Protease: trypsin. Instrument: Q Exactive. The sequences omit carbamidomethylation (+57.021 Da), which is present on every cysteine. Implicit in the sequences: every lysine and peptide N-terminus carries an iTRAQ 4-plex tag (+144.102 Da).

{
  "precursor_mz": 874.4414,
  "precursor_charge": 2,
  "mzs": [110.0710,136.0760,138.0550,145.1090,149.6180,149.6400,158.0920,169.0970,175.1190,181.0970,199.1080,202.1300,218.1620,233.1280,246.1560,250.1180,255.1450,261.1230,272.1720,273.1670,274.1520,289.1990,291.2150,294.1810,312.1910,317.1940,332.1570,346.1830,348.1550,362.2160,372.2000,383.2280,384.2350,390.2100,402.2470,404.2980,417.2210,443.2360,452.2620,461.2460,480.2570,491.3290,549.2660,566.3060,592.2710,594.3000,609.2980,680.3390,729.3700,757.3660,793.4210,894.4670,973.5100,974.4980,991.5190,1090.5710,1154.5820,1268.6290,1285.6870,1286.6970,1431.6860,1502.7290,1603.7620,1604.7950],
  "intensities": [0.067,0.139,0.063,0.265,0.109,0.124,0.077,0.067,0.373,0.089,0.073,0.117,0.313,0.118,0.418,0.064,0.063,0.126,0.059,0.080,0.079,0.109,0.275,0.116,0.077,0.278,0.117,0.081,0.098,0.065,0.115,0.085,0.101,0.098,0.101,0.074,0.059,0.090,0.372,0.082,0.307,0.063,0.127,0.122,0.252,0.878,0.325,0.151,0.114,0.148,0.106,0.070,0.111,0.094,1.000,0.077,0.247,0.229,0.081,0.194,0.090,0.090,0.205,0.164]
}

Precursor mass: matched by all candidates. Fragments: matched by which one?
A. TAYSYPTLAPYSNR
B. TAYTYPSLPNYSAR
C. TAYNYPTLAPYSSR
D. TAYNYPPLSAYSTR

C
Tally of matched b and y ions: 8 for A, 7 for B, 15 for C and 12 for D.

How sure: high
Matched peaks: y(1) at 175.12, y(5) at 609.30, y(6) at 680.34, y(7) at 793.42, y(8) at 894.47, y(9) at 991.52, y(10) at 1154.58, y(11) at 1268.63, y(12) at 1431.69, y(13) at 1502.73, b(1) at 246.16, b(2) at 317.19, b(3) at 480.26, b(4) at 594.30, b(5) at 757.37, y(1)-NH3 at 158.09, y(3)-NH3 at 332.16, y(5)-NH3 at 592.27, y(9)-H2O at 973.51, y(9)-NH3 at 974.50, a(1) at 218.16, a(2) at 289.20, a(3) at 452.26, a(4) at 566.31, a(5) at 729.37, int AP at 169.10, int PT-H2O at 181.10, int PT at 199.11, int YP-CO at 233.13, int YP at 261.12, int PTL-H2O at 294.18, int PTL at 312.19, int PYS at 348.16, int PTLA at 383.23, immonium Y at 136.08, tag ion at 145.11